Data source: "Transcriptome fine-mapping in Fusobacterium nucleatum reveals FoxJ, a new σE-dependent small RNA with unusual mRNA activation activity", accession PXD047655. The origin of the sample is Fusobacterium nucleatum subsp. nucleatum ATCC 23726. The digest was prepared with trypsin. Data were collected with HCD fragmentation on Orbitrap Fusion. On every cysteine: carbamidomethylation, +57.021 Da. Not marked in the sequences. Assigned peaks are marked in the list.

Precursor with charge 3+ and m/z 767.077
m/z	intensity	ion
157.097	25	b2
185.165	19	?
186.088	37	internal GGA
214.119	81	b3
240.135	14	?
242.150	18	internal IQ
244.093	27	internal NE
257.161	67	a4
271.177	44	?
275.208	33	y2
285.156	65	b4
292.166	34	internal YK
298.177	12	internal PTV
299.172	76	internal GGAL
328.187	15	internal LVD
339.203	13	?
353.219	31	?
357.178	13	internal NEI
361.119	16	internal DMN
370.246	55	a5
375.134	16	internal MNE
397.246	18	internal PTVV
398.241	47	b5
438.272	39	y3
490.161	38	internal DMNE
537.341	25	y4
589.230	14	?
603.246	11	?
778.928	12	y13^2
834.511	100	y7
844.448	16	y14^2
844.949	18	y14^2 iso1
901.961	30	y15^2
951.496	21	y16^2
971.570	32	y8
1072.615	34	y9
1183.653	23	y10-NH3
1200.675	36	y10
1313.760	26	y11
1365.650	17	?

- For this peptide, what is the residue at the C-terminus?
  Residue: lysine (K).

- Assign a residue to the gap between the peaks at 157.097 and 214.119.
  The spacing of 57.022 matches glycine (G), whose residue mass is 57.021.

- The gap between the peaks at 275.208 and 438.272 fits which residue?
  The interval measures 163.064 and matches tyrosine (Y), residue mass 163.063.

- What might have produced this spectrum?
  VGGALVDMNEIQTHPTVVYKK
How sure: 0.99

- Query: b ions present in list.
  b2, b3, b4 and b5.